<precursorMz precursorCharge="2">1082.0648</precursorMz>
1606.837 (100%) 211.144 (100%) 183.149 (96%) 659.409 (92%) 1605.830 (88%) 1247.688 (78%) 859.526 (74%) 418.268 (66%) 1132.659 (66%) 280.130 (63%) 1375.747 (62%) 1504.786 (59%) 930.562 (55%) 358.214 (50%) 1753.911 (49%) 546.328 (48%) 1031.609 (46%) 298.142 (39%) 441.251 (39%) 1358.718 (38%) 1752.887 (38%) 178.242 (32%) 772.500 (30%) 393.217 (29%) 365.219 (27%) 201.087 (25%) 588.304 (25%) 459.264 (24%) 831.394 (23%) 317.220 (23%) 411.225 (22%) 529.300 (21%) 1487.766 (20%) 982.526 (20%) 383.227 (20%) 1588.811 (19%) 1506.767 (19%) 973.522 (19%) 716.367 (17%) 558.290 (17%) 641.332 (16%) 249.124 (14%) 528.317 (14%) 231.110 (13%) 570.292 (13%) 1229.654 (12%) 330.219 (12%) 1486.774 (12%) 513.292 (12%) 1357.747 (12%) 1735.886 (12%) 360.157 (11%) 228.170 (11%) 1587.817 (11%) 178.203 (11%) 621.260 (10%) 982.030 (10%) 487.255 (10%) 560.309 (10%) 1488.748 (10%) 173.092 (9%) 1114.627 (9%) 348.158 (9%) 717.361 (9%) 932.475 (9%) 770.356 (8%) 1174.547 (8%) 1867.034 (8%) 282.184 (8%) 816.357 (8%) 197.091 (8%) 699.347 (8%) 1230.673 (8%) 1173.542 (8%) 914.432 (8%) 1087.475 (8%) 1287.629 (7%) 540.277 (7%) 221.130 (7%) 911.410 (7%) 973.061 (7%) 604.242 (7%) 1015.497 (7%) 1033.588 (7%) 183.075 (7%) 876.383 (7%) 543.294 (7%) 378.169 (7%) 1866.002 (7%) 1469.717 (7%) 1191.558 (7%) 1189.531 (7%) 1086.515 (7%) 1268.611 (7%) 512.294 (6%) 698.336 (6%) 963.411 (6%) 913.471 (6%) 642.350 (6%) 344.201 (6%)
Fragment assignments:
  173.09 a2
  183.08 b2-18
  183.15 internal PL-28
  201.09 b2
  211.14 internal PL
  221.13 internal FT-28
  249.12 internal FT
  280.13 b3-18
  282.18 internal APL
  298.14 b3
  317.22 y3
  358.21 internal PLF
  360.16 internal FTE-18
  378.17 internal FTE
  383.23 a4
  393.22 b4-18
  411.23 b4
  418.27 y4
  459.26 internal PLFT
  528.32 y5-18
  529.30 y5-17
  540.28 b5-18
  546.33 y5
  558.29 b5
  588.30 internal PLFTE
  641.33 b6-18
  659.41 y6
  716.37 internal PLFTEQ
  772.50 y7
  859.53 y8
  930.56 y9
  973.52 y18-17^2
  982.03 y18^2
  982.53 y18^2 13C
  1031.61 y10
  1132.66 y11
  1230.67 y12-17
  1247.69 y12
  1357.75 y13-18
  1358.72 y13-17
  1375.75 y13
  1486.77 y14-18
  1487.77 y14-17
  1504.79 y14
  1587.82 y15-18
  1588.81 y15-17
  1605.83 y15
  1606.84 y15 13C
  1735.89 y16-17
  1752.89 y16
  1866.00 y17
Putative peptide: EAPLFTEQDTTASILQTGIK - 0.99
Mods: none | Elemental formula: C95H155N23O34 | Monoisotopic mass: 2162.1107 Da | Bond coverage: 16 of 19 | Order taken from the database: E1-A2, G18-K20

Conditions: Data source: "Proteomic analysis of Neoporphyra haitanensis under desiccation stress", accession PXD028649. Organism of origin: Pyropia haitanensis. Recorded for this sample: material: thalli; treatment: desiccation to 5% relative water content. The digestion used trypsin. The peptide ions were fragmented by HCD; the mass spectrometer was Orbitrap Fusion Lumos.